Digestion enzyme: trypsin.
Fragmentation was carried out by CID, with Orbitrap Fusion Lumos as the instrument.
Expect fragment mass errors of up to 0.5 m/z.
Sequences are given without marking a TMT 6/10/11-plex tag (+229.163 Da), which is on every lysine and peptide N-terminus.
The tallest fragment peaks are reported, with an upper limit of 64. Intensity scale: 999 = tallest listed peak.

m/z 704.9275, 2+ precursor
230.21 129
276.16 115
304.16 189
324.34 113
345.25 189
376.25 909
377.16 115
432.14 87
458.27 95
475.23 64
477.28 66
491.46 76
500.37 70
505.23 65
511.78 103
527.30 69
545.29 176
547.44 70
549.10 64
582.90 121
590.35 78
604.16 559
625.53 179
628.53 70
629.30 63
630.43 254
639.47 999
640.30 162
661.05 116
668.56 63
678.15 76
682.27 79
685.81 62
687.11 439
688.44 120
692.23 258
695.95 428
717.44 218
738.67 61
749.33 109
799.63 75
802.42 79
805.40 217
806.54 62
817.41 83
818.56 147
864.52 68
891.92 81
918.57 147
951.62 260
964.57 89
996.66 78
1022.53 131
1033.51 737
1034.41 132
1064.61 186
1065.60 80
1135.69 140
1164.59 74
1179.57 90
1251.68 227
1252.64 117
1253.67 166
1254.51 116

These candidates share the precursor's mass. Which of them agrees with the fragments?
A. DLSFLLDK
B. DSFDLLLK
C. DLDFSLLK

A. How many b and y ions match? 14 for A, 5 for B and 6 for C.

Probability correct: 0.99
Peak annotations: 376.25 [y1+]; 491.46 [y2+]; 604.16 [y3+]; 717.44 [y4+]; 864.52 [y5+]; 951.62 [y6+]; 1064.61 [y7+]; 345.25 [b1+]; 458.27 [b2+]; 545.29 [b3+]; 692.23 [b4+]; 805.40 [b5+]; 918.57 [b6+]; 1033.51 [b7+]; 527.30 [b3-H2O+]; 695.95 [p-H2O++]; 377.16 [y1+ isotope]; 806.54 [b5+ isotope]; 1034.41 [b7+ isotope]; 1065.60 [y7+ isotope]